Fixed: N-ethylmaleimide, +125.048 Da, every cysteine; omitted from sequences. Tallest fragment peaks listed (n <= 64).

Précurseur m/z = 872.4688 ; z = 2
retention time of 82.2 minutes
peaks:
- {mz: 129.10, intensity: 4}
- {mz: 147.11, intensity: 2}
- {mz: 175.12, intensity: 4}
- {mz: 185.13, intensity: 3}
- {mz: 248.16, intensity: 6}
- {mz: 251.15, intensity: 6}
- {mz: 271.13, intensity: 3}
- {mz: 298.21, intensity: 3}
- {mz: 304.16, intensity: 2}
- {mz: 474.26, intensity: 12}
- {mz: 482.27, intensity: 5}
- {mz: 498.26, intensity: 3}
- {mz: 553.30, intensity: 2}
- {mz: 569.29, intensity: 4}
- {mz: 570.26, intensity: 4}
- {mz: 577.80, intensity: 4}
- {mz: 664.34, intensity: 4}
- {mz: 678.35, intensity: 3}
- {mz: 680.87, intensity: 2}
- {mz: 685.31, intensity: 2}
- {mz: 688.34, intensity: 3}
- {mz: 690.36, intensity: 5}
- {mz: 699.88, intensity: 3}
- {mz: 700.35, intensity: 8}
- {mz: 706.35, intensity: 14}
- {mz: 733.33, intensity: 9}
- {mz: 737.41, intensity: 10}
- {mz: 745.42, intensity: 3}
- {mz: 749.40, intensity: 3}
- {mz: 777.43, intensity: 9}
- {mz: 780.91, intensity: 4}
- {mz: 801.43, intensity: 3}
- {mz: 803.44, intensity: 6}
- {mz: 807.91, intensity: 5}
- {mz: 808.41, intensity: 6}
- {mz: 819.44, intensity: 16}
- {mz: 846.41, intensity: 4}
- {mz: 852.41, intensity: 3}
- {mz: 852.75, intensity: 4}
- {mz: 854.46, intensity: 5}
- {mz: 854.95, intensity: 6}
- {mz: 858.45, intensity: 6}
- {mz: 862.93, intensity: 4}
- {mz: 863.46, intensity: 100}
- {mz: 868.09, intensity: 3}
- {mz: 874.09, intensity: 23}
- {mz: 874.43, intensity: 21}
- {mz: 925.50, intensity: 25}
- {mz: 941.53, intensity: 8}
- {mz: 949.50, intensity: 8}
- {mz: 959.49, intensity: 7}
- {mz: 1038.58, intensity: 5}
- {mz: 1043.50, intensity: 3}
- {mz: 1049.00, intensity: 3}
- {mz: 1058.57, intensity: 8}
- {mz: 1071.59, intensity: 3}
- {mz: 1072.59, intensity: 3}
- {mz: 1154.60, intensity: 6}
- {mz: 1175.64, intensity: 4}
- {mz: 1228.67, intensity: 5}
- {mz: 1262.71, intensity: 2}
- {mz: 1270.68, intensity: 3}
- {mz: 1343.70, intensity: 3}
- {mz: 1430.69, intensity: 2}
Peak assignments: y1 +K = 147.11 | y2 +T = 248.16 | y4 +PE = 474.26 | y6 +PE = 700.35 | y8 +PK = 925.50 | y9 +I = 1038.58 | y10 +H = 1175.64 | y12++ +NA = 680.87 | y13++ +L = 737.41 | b2 +[+42.0106]-LD = 271.13 | b4 +LN = 498.26 | b5 +A = 569.29 | b6 +H = 706.35 | b7 +I = 819.44 | b11 = 1270.68 | y1-H2O = 129.10 | y11-H2O = 1228.67 | y12-NH3 = 1343.70 | b6-H2O = 688.34 | b7-H2O = 801.43 | a6 = 678.35 | precursor-H2O++ = 863.46 | int. HI = 251.15
Putative peptide: [+42.0106]-LDLNAHIPKPEPETK
Match probability: 90%
Formula: C78H126N20O25
Share of listed intensity explained: 53%
Neutral mass: 1742.923 Da
Residues the ladder does not order: L1-D2, P8-K9, P10-E11, P12-E13

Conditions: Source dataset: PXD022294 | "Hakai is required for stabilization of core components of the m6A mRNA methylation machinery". Sample from Drosophila melanogaster. Recorded for this sample: strain: S2R+; material: cells; silac mix: Hakai knockdown (heavy) vs lacZ control knockdown (light), forward. Protease used: trypsin. Which instrument and fragmentation? Q Exactive Plus and HCD.